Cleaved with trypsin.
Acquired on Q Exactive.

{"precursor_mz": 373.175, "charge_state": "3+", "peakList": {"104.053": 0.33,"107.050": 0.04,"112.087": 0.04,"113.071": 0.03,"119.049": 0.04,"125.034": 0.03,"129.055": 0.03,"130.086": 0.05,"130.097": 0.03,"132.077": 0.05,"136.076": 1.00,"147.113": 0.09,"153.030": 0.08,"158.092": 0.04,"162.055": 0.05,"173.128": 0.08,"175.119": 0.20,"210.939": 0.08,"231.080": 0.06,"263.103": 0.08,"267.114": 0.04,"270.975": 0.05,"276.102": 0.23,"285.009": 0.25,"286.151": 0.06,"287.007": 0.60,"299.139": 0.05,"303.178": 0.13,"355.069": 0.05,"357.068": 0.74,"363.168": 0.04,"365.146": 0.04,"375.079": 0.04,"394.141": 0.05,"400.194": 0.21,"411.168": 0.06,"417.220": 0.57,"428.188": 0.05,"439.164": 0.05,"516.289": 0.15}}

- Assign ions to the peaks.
  y1 175.119, y2 303.178, y3 417.220, y4 516.289, b3 276.102, b4 439.164, y1-NH3 158.092, y2-NH3 286.151, y3-NH3 400.194, a4 411.168, imm. M 104.053, imm. R-NH3 112.087, imm. Y 136.076

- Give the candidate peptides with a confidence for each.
  1) SGMYYVNQR - firm, 99%

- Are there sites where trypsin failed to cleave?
  None.

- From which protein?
  Small ribosomal subunit protein uS2 (rpsB, P21464), residues 87 to 95.